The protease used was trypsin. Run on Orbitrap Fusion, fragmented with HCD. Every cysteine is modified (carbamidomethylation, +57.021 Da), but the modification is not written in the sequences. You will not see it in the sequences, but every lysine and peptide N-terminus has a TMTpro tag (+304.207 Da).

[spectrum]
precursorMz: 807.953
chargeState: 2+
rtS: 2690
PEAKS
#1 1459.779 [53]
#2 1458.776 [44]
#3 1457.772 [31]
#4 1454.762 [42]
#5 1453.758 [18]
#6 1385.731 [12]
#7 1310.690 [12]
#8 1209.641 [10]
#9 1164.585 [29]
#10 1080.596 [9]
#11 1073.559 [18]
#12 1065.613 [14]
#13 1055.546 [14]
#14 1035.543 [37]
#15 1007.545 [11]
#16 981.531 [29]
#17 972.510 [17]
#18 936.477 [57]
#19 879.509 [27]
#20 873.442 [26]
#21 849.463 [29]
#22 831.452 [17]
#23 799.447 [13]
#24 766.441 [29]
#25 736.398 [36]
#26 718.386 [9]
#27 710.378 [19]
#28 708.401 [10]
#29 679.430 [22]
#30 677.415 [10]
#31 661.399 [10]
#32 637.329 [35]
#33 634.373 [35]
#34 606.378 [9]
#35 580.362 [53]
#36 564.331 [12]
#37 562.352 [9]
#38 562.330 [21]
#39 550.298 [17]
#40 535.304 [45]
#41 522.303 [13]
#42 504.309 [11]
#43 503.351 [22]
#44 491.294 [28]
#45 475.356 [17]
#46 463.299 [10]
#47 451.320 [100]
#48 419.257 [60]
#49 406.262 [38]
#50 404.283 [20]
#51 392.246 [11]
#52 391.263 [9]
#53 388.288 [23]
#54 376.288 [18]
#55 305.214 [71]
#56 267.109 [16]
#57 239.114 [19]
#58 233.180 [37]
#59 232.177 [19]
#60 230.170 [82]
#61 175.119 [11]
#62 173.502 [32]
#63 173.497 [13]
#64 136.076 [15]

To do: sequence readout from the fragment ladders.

The uncharged mass of the precursor at m/z 807.953 (2+) is 1613.891 Da.

Stepping through the y ions from the C-terminus, beginning from water plus a proton (19.018):
y1 451.320: +432.302 = K(+304.21)
y2 580.362: +129.042 = E
y3 679.430: +99.068 = V
y5 879.509: +200.079 = a gap that could be A + E
y7 1065.613: +186.104 = a gap that could be S + V
Spacing between the final y ion and MH+: 549.29 = a gap that could be M + N, after taking off the terminal +304.21

b series (read from the N-terminus; start 1.007, a proton):
b1 419.257: +418.250 = N with the terminal +304.21
b2 550.298: +131.041 = M
b3 637.329: +87.031 = S
b4 736.398: +99.069 = V
b6 936.477: +200.079 = a gap that could be A + E
b7 1035.543: +99.066 = V
b8 1164.585: +129.042 = E
Taking water and the last b ion from MH+ leaves 432.30 = K(+304.21)

Together the steps give NMSV{200.079}VEK, with each open stretch written as its mass.

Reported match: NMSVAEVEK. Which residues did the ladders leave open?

- AE: calculated 200.080, observed 200.079
Peptide mass: 1613.894 Da (calculated).

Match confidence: secure, 99%
Labelled peaks:
y1 451.320
y2 580.362
y3 679.430
y5 879.509
y7 1065.613
b1 419.257
b2 550.298
b3 637.329
b4 736.398
b6 936.477
b7 1035.543
b8 1164.585
y2-H2O 562.352
b4-H2O 718.386
a1 391.263
a2 522.303
a4 708.401
a7 1007.545
parent-NH3++ 799.447
tag ion 305.214